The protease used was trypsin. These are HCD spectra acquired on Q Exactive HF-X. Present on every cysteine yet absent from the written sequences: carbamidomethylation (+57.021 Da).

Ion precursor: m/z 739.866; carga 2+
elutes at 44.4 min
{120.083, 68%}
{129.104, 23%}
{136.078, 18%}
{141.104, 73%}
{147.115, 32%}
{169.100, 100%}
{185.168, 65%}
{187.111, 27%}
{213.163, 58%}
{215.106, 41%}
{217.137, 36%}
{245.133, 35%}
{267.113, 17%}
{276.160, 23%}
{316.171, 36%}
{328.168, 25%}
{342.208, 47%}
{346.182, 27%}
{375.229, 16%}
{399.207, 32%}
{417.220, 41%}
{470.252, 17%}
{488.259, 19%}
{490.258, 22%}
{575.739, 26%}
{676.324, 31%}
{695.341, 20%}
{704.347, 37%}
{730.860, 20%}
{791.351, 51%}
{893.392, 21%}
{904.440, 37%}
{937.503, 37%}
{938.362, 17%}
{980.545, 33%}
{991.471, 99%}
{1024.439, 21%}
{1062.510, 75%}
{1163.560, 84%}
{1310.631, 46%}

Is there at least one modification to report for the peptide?
No modification to report.

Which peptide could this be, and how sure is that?
APFTASIDADDVEK (confident, 99%)

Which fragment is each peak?
mz,ion
120.083,imm. F
129.104,y1-H2O
141.104,a2
147.115,y1
169.100,b2
187.111,int. DV-CO
215.106,int. DV
217.137,int. PF-CO
245.133,int. PF
276.160,y2
316.171,b3
328.168,int. PFT-H2O
346.182,int. PFT
375.229,y3
399.207,b4-H2O
417.220,b4
470.252,b5-H2O
488.259,b5
490.258,y4
676.324,y6
695.341,y13-H2O++
704.347,y13++
730.860,prec-H2O++
791.351,y7
904.440,y8
991.471,y9
1062.510,y10
1163.560,y11
1310.631,y12

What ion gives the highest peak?
It is b2 at m/z 169.100: the first 2 residues (AP), charge 1+.

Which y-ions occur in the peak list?
y1, y2, y3, y4, y6, y7, y8, y9, y10, y11, y12 and y13.